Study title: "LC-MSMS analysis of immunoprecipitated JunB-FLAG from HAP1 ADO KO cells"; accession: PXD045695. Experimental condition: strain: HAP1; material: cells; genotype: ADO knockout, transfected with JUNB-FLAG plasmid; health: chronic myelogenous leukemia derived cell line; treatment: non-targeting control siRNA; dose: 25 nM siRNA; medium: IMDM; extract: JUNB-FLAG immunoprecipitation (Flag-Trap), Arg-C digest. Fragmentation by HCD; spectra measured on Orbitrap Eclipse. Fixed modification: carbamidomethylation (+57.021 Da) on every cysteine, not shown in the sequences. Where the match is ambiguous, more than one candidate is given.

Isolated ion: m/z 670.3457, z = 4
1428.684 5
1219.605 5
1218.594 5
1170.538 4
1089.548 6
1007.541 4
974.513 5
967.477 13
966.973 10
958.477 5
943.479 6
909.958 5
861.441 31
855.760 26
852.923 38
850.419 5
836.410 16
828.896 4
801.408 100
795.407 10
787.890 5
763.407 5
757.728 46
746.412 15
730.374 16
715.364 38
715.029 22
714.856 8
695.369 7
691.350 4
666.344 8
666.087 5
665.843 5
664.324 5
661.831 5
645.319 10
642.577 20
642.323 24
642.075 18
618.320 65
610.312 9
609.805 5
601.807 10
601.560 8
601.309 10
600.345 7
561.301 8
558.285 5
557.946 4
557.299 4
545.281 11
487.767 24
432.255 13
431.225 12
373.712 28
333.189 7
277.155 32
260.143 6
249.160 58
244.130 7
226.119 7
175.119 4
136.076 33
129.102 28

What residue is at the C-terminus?
R, that is, arginine.

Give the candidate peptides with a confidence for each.
LYMKARPFPDGLAEDIDKGEVSAR
Chance of being right: 0.99

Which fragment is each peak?
136.076 -> imm Y | 175.119 -> y1 | 244.130 -> internal DK | 249.160 -> a2 | 260.143 -> internal MK | 277.155 -> b2 | 333.189 -> y3 | 373.712 -> y7^2 | 431.225 -> y8^2 | 432.255 -> y4 | 487.767 -> y9^2 | 545.281 -> y10^2 | 557.946 -> y16^3 | 558.285 -> y16^3 M+1 | 561.301 -> y5 | 601.309 -> b10-H2O^2 | 601.807 -> b10-NH3^2 | 609.805 -> y11^2 | 610.312 -> b10^2 | 618.320 -> y6 | 642.075 -> y23^4 | 642.323 -> y23^4 M+1 | 642.577 -> y23^4 M+2 | 645.319 -> y12^2 | 665.843 -> precursor-H2O^4 | 666.087 -> precursor-NH3^4 | 666.344 -> precursor-NH3^4 M+1 | 691.350 -> y19^3 | 695.369 -> b12^2 | 715.029 -> y20^3 | 715.364 -> y20^3 M+1 | 730.374 -> y14^2 | 746.412 -> y7 | 757.728 -> y21^3 | 787.890 -> y15^2 | 795.407 -> b14^2 | 801.408 -> y22^3 | 836.410 -> y16^2 | 852.923 -> b15^2 | 855.760 -> y23^3 | 861.441 -> y8 | 909.958 -> y17^2 | 958.477 -> y18^2 | 966.973 -> b17^2 | 967.477 -> b17^2 M+1 | 974.513 -> y9 | 1007.541 -> b8 | 1089.548 -> y10 | 1218.594 -> y11 | 1219.605 -> y11 M+1